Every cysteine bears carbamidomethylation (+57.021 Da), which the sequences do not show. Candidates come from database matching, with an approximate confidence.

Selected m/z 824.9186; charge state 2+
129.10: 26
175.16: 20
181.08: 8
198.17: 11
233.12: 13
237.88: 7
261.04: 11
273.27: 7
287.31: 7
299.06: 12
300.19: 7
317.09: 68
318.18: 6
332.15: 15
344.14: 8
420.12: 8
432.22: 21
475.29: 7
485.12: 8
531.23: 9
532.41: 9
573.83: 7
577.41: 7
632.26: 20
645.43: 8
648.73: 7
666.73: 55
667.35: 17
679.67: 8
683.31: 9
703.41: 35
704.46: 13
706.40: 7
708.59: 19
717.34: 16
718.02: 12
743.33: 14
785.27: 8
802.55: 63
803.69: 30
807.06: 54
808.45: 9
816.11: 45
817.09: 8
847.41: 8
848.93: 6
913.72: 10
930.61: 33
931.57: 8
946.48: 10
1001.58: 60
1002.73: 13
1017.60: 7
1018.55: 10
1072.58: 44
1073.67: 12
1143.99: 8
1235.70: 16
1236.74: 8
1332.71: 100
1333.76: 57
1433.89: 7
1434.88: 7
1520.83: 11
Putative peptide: KSTPYAAQVAAEDAAR [0.99]
Mods: none
Monoisotopic mass: 1647.8216 Da
Precursor error: +0.6 ppm
Share of listed intensity explained: 69%
Backbone bonds with an ion: 12 of 15
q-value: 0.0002
Protein match: Small ribosomal subunit protein uS11 (rpsK, A9W4R7)
Organism: Methylorubrum extorquens
Order not fixed by the main ion series: A11-E12, D13-A15
Annotated peaks:
175.16: y1+
432.22: y4+
632.26: y6+
703.41: y7+
802.55: y8+
930.61: y9+
1001.58: y10+
1072.58: y11+
1235.70: y12+
1332.71: y13+
1433.89: y14+
717.34: y14++
1520.83: y15+
577.41: b5+
847.41: b8+
946.48: b9+
1017.60: b10+
708.59: y14-H2O++
198.17: b2-H2O+
317.09: b3+ or y3+
666.73: y13++ or b13++
816.11: prec-H2O++
704.46: y7+ isotope
803.69: y8+ isotope
931.57: y9+ isotope
1002.73: y10+ isotope
1073.67: y11+ isotope
1236.74: y12+ isotope
1333.76: y13+ isotope
1434.88: y14+ isotope

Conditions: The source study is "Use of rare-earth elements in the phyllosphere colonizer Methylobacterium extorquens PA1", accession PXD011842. The biological material was derived from Methylorubrum extorquens PA1. Recorded for this sample: strain: PA1; material: bacterial cells. Digestion of the proteins employed trypsin. MS/MS on Orbitrap Fusion, fragmentation by HCD. Fragment m/z values are accurate only to about 0.5.